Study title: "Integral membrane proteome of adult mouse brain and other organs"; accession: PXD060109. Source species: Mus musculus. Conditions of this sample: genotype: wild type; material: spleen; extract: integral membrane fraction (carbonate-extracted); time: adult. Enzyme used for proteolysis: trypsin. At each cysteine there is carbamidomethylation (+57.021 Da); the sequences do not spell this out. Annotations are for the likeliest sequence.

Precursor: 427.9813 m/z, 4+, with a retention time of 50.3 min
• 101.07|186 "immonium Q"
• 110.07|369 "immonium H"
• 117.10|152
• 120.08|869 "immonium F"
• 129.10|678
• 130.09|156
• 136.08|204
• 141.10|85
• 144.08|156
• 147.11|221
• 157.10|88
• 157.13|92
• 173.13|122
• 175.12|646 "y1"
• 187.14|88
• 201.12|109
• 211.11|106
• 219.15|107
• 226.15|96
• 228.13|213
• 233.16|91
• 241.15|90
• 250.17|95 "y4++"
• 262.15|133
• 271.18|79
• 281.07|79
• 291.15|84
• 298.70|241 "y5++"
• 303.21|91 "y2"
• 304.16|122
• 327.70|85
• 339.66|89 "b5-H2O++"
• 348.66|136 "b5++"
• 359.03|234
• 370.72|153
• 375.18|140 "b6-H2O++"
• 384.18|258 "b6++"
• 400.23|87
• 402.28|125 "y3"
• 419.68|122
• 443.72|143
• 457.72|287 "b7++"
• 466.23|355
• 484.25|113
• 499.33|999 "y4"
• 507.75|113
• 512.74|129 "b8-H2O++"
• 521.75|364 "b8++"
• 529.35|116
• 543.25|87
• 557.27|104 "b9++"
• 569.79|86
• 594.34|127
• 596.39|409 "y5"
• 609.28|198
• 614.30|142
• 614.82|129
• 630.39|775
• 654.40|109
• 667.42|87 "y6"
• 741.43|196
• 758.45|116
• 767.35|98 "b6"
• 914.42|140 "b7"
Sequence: WREHSAFQAPPVKR [very strong]
Chemical formula: C78H117N25O19
Monoisotopic mass: 1707.8958 Da
Mass error: +0.2 ppm
Protein match: Translocating chain-associated membrane protein 1 (Tram1, Q91V04)
Residues: 323-336
Species: Mus musculus
Observed mass: 1707.896 Da
Residues whose order the peaks leave open: W1-S5